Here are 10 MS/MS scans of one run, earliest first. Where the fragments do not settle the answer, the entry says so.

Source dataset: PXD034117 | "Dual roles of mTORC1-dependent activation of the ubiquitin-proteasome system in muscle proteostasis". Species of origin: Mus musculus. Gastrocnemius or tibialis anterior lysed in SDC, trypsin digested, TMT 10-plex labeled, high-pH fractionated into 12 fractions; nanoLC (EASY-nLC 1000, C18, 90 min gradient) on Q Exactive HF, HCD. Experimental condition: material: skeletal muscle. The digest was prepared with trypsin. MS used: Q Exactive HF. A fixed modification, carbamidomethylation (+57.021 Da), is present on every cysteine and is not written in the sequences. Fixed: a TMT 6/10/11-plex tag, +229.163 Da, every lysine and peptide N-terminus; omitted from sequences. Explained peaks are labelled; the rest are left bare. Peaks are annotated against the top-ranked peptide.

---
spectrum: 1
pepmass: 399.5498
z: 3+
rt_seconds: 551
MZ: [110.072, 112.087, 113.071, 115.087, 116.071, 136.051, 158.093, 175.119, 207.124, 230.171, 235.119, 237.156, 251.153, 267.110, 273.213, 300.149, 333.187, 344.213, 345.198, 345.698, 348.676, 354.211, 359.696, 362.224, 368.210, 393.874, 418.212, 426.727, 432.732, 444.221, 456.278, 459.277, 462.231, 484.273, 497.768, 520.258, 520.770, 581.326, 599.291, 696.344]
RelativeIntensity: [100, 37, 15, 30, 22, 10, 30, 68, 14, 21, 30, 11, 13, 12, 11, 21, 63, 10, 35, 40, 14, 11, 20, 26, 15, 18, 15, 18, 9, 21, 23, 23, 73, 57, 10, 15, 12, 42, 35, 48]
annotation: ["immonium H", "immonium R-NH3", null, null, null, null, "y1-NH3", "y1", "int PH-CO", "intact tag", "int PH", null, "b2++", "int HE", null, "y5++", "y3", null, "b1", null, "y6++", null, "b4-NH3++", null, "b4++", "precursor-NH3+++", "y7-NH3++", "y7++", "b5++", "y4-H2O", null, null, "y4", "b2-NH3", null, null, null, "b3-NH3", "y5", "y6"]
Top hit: DRPHEGTR (confidence 0.99)

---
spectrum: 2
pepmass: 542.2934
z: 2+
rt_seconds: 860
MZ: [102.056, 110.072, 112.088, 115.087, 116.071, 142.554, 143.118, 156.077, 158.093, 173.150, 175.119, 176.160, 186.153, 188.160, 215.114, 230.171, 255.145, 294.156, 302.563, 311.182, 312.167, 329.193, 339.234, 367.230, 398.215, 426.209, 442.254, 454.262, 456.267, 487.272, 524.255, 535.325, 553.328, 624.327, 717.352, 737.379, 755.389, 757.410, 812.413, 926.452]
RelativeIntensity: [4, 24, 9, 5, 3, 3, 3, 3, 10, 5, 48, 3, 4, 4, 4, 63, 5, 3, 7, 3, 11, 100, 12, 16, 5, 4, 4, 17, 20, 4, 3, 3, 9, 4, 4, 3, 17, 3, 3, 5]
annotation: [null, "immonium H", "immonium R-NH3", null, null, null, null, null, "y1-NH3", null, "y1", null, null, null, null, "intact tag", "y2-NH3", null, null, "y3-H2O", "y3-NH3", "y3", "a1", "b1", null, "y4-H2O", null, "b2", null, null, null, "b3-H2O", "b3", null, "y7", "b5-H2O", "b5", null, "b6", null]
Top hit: HSVSN[Deamidated]GPR (confidence 0.99)

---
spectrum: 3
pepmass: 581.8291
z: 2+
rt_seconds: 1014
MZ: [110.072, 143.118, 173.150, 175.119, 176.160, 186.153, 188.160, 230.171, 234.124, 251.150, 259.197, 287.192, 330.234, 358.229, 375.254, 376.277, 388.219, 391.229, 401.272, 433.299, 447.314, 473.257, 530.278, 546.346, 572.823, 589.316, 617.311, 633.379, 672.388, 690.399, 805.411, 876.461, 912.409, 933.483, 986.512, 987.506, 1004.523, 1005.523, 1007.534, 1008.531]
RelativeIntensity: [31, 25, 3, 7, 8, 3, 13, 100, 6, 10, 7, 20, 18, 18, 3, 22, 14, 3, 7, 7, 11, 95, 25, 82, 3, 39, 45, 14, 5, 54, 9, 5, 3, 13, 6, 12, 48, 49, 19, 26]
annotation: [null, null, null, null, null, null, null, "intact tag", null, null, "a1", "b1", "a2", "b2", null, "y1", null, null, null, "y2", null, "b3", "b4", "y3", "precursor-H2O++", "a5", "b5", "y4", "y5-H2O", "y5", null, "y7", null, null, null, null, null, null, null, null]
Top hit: GADGSP[Oxidation]GK (confidence 0.90)

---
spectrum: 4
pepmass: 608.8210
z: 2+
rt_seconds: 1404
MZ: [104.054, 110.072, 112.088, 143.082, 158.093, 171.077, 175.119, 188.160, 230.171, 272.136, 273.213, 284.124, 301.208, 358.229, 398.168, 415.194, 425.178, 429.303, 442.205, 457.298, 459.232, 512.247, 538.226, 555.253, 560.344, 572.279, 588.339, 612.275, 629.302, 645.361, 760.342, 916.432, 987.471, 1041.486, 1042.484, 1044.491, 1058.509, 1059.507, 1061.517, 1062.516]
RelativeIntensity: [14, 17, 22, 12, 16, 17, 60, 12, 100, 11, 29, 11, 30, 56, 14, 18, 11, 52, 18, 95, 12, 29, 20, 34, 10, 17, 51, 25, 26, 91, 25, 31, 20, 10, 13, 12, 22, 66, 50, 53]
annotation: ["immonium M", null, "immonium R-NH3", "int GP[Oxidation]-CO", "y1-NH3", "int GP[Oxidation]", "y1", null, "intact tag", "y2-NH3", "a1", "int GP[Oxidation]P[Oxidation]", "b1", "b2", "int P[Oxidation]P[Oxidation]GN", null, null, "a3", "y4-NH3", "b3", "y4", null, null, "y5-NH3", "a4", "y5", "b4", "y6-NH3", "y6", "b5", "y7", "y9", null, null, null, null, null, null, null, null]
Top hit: AGVMGP[Oxidation]P[Oxidation]GNR (confidence 0.75)

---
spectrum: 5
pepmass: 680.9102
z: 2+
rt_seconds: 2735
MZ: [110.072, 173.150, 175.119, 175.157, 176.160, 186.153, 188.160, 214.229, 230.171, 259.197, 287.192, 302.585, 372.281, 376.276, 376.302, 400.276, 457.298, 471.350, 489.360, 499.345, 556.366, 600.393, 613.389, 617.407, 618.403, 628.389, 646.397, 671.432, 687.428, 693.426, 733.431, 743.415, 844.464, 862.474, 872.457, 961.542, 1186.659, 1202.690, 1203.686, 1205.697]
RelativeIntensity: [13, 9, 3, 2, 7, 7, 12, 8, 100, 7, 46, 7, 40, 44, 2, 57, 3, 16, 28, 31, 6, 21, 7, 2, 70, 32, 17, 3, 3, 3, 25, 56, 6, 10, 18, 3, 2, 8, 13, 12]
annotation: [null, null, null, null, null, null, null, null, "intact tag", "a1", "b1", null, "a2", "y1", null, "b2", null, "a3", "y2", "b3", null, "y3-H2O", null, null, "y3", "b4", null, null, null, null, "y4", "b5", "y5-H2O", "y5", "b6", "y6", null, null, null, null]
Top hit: GLVEN[Deamidated]ELK (confidence 0.99)

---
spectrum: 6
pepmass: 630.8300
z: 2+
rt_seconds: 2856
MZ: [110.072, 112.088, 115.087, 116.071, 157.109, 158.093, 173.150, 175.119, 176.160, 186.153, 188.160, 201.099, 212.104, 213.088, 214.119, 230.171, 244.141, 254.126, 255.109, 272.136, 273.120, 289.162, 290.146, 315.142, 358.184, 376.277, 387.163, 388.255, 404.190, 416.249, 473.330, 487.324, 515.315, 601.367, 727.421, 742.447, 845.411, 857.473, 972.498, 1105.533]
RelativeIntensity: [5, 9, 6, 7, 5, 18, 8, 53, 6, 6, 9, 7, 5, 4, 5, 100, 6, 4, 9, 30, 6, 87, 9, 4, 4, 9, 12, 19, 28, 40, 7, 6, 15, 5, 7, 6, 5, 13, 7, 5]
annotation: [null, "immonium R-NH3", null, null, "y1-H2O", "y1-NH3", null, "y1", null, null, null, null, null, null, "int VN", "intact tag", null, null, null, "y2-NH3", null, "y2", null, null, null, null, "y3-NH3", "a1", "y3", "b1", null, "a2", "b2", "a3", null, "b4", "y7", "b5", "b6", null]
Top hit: WVNLDN[Deamidated]NR (confidence 0.90); WVNLDNN[Deamidated]R (confidence 0.05)
The doubt is over which residue is modified.

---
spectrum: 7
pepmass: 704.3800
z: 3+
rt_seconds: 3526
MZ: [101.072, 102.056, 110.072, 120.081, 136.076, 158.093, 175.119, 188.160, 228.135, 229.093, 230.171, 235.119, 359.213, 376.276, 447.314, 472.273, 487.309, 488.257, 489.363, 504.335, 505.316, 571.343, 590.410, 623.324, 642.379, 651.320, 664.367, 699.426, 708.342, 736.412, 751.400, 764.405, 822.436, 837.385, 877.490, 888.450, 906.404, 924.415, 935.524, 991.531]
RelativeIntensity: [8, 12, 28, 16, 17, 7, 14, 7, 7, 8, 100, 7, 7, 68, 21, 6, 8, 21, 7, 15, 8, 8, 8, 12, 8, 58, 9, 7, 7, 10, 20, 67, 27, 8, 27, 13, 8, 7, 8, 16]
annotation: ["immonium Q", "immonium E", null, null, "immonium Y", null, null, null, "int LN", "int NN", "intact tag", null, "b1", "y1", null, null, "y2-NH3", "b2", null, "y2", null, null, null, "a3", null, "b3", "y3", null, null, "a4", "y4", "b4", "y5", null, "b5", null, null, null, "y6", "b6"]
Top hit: EEYILNNAIASCQK (confidence 0.99)

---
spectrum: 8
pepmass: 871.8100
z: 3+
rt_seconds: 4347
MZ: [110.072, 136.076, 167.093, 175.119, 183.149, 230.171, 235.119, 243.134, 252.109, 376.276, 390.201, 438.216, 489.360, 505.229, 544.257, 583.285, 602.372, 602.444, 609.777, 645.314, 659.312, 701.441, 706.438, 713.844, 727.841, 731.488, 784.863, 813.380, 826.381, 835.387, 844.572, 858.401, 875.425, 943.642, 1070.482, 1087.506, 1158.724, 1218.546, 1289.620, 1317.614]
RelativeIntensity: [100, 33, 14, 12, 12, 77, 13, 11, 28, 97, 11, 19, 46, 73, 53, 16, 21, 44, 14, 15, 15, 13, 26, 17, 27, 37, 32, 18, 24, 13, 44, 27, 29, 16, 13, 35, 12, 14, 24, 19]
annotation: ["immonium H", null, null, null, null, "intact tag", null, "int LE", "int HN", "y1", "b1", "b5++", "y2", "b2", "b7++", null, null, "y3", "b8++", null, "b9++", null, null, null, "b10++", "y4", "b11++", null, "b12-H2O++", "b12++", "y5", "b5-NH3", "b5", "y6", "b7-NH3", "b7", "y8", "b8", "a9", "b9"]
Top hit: CDVRDPDMVHNTVLELIK isolated at M+1 (confidence 0.99)

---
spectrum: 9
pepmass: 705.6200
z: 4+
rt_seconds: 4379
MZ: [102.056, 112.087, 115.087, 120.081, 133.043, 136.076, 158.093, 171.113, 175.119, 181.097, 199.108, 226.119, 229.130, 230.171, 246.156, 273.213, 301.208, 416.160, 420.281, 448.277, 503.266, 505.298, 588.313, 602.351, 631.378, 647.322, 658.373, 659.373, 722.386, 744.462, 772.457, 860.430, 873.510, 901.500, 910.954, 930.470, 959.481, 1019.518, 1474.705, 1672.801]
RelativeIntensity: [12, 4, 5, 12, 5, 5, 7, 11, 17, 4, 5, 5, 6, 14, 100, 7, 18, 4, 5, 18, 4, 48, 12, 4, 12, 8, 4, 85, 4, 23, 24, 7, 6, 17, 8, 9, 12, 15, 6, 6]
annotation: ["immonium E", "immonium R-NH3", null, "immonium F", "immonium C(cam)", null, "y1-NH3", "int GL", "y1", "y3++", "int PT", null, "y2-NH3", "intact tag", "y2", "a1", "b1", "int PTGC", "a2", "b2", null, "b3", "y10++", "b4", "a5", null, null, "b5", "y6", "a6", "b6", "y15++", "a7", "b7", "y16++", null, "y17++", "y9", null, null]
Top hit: AFGPGLEPTGCIVDRPAEFTIDAR isolated at M+1 (confidence 0.99)

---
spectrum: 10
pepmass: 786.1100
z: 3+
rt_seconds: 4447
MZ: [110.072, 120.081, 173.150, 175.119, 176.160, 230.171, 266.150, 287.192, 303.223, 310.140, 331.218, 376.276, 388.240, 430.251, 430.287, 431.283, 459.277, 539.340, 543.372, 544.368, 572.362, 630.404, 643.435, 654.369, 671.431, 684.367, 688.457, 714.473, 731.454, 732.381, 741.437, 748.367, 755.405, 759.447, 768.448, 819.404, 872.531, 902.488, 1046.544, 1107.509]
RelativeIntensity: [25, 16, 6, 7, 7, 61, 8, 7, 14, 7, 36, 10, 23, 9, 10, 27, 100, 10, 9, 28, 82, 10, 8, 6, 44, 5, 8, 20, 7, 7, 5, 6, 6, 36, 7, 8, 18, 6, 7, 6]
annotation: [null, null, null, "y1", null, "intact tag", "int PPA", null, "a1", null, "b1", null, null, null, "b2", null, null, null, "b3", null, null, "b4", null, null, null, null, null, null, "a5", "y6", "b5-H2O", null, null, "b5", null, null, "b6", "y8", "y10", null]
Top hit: TVLSELPPAATGSGLAINVCR isolated at M+1 (confidence 0.99)